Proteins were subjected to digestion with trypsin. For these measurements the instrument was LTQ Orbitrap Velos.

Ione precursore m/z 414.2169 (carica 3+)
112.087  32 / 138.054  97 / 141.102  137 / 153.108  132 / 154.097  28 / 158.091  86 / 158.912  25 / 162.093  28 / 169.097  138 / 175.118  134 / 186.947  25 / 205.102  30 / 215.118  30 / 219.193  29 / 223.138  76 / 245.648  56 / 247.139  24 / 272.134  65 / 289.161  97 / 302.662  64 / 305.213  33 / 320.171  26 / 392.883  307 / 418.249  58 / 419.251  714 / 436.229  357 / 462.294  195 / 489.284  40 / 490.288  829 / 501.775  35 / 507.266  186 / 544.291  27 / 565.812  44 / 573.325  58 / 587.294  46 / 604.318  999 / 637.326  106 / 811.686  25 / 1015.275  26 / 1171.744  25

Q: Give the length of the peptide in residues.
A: The peptide is 9 residues long.

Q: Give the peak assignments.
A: imm R-NH3 112.087, internal-PA-CO 141.102, y1-NH3+ 158.091, internal-PA 169.097, y1+ 175.118, y3-NH3+ 272.134, y3+ 289.161, y6++ 302.662, whole tag 305.213, precursor-CH4SO+++ 392.883, b1+ 419.251, y4+ 436.229, a2+ 462.294, b2+ 490.288, y5+ 507.266, b3-CH4SO+ 573.325, y6-NH3+ 587.294, y6+ 604.318, b3+ 637.326

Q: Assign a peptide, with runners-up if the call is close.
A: [iTRAQ8plex]-NAM[Oxidation]PAFGGR
Estimated probability: 99%

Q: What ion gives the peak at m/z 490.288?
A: mz=490.288; ion=b2+; description=the first 2 residues (NA), charge 1+

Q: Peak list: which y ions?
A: y1, y3, y4, y5 and y6.

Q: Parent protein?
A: Cytochrome c-553 (pet J, Q8GTB5), residues 103 to 111 (other genes whose proteins hold it: 1).